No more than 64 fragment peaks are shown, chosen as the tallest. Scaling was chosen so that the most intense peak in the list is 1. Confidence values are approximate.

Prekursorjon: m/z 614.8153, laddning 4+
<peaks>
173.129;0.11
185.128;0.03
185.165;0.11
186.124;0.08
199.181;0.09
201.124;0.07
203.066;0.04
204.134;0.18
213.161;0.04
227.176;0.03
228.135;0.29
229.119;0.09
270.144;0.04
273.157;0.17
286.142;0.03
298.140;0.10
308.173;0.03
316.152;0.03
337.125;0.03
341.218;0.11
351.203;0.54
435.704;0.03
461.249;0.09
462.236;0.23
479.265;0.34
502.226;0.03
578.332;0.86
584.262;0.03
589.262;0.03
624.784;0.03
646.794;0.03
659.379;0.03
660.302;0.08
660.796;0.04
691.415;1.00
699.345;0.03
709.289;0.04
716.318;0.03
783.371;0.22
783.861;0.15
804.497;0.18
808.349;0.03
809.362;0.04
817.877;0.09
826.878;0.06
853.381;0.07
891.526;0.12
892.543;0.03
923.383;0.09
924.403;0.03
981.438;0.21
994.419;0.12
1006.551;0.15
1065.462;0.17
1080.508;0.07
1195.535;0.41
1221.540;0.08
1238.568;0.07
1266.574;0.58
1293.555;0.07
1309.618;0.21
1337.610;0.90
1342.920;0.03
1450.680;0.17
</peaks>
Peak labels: y2 +GK (204.13); y3 +F (351.20); y4 +Q (479.27); y5 +V (578.33); y6 +L (691.42); y7 +L (804.50); y8 +S (891.53); y9 +D (1006.55); b2 +(+57.02)-SK (273.16); b5 +GGD (502.23); b7 +VD (716.32); b8 +H (853.38); b9 +Q (981.44); b10 +V (1080.51); b11 +D (1195.54); b12 +A (1266.57); b13 +A (1337.61); b14 +L (1450.68); b15++ +D (783.37); b16++ +S (826.88); y2-H2O (186.12); y4-H2O (461.25); y4-NH3 (462.24); b6-NH3 (584.26); b11-H2O++ (589.26); b12-H2O++ (624.78); b13-H2O++ (660.30); b13-NH3++ (660.80); b16-H2O++ (817.88); a13 (1309.62); int. SL-CO (173.13); int. AL (185.13); int. LV-CO (185.17); int. LL-CO (199.18); int. SL (201.12); int. DS (203.07); int. LV (213.16); int. LL (227.18); int. QV (228.14); int. LD (229.12); int. VDA (286.14); int. LDS-H2O (298.14); int. LDS (316.15); int. LVQ (341.22)
Candidates, best first: {"(+57.02)-SKGGDVDHQVDAALDSLLVQFGK": "likely, 65%", "SK(+57.02)GGDVDHQVDAALDSLLVQFGK": "long shot, 10%"}
Same sequence; the site is what is uncertain.
Neutral mass: 2455.232 Da

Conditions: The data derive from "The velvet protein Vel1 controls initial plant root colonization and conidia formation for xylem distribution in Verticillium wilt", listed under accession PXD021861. The sample analysed here came from Verticillium dahliae JR2. Sample details: strain: JR2; material: mycelium; medium: potato dextrose medium; time: 72 h growth; extract: GFP-Trap affinity pull-down. Enzymatic digestion was performed using trypsin. Note that the instrument was Q Exactive HF. Where isotope peaks gave a fragment's charge, it was converted to its singly charged m/z.